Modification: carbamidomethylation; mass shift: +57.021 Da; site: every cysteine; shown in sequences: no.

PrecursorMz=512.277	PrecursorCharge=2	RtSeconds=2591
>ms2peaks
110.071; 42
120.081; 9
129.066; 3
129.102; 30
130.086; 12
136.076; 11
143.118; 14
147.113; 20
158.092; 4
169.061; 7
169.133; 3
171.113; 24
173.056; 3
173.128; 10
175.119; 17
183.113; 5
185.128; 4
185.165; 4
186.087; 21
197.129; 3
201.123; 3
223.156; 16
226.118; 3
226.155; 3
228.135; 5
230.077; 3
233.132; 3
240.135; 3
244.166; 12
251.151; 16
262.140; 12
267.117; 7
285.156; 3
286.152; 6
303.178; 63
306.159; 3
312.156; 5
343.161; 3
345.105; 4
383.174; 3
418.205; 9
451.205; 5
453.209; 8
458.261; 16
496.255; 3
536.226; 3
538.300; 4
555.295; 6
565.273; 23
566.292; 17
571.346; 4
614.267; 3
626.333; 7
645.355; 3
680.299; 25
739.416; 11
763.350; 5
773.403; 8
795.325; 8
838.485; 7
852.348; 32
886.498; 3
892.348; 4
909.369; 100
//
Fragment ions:
110.07 → immonium H
129.10 → y(1)-H2O
147.11 → y(1)
566.29 → b(5)
458.26 → y(4)
223.16 → a(2)
251.15 → b(2)
262.14 → y(2)
130.09 → y(1)-NH3
773.40 → y(7)
453.21 → b(4)
312.16 → int(PVD)
571.35 → y(5)
538.30 → a(5)
Candidate: HLSDIPVDK
Assignment confidence: 99%
Other possibilities: none
Mods: none
Bond coverage: 5 of 8
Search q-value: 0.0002
Precursor neutral mass: 1022.539 Da
Stretches of unproven order: H1-L2, S3-D4, P6-V7
Likely co-fragmented peptide: LGGDDFDQR [z=2] - b(2) 171.11, y(1) 175.12, b(3) 228.14, y(2) 303.18, b(4) 343.16, y(3) 418.21, y(4) 565.27, y(5) 680.30, y(6) 795.33, y(7) 852.35, y(8) 909.37

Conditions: Proteolysis was carried out with trypsin. Recorded with HCD fragmentation (instrument: Orbitrap Exploris 480).